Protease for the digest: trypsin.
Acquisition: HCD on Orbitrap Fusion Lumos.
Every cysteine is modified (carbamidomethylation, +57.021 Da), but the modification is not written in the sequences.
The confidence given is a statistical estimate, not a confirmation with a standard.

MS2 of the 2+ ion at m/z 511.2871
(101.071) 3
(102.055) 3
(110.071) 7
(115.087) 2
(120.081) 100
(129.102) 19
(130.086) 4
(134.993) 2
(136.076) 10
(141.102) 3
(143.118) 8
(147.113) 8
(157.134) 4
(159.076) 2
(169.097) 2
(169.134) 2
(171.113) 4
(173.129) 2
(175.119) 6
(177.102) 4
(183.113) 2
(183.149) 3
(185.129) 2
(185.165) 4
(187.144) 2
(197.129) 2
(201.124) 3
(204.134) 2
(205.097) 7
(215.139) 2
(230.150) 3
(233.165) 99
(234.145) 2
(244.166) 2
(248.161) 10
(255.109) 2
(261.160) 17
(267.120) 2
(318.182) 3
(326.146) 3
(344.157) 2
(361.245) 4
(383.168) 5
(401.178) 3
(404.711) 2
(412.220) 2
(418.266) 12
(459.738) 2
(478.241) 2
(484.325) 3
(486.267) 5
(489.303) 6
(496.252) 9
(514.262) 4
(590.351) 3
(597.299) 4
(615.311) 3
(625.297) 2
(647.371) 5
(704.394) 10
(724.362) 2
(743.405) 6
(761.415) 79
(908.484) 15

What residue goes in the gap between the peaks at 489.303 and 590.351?
The match is threonine (T): gap 101.048, residue mass 101.048.

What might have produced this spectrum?
LFGGGTAGLTK
Assignment confidence: 0.99
Other contenders: -

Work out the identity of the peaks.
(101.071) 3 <unknown>
(102.055) 3 <unknown>
(110.071) 7 <unknown>
(115.087) 2 <unknown>
(120.081) 100 <Imm-F>
(129.102) 19 <y1-H2O>
(130.086) 4 <y1-NH3>
(134.993) 2 <unknown>
(136.076) 10 <unknown>
(141.102) 3 <unknown>
(143.118) 8 <internal GL-CO>
(147.113) 8 <y1>
(157.134) 4 <unknown>
(159.076) 2 <internal GT>
(169.097) 2 <unknown>
(169.134) 2 <unknown>
(171.113) 4 <internal GL>
(173.129) 2 <unknown>
(175.119) 6 <unknown>
(177.102) 4 <internal FG-CO>
(183.113) 2 <unknown>
(183.149) 3 <unknown>
(185.129) 2 <unknown>
(185.165) 4 <unknown>
(187.144) 2 <internal LT-CO>
(197.129) 2 <internal LT-H2O>
(201.124) 3 <unknown>
(204.134) 2 <unknown>
(205.097) 7 <internal FG>
(215.139) 2 <internal LT>
(230.150) 3 <y2-H2O>
(233.165) 99 <a2>
(234.145) 2 <unknown>
(244.166) 2 <unknown>
(248.161) 10 <y2>
(255.109) 2 <unknown>
(261.160) 17 <b2>
(267.120) 2 <unknown>
(318.182) 3 <b3>
(326.146) 3 <unknown>
(344.157) 2 <unknown>
(361.245) 4 <y3>
(383.168) 5 <unknown>
(401.178) 3 <unknown>
(404.711) 2 <unknown>
(412.220) 2 <unknown>
(418.266) 12 <y4>
(459.738) 2 <unknown>
(478.241) 2 <unknown>
(484.325) 3 <unknown>
(486.267) 5 <unknown>
(489.303) 6 <y5>
(496.252) 9 <unknown>
(514.262) 4 <unknown>
(590.351) 3 <y6>
(597.299) 4 <unknown>
(615.311) 3 <unknown>
(625.297) 2 <unknown>
(647.371) 5 <y7>
(704.394) 10 <y8>
(724.362) 2 <unknown>
(743.405) 6 <y9-H2O>
(761.415) 79 <y9>
(908.484) 15 <y10>

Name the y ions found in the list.
y1, y2, y3, y4, y5, y6, y7, y8, y9 and y10.

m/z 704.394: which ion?
The ion y8 accounts for m/z 704.394: the last 8 residues (GGTAGLTK), charge 1+.

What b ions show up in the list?
b2 and b3.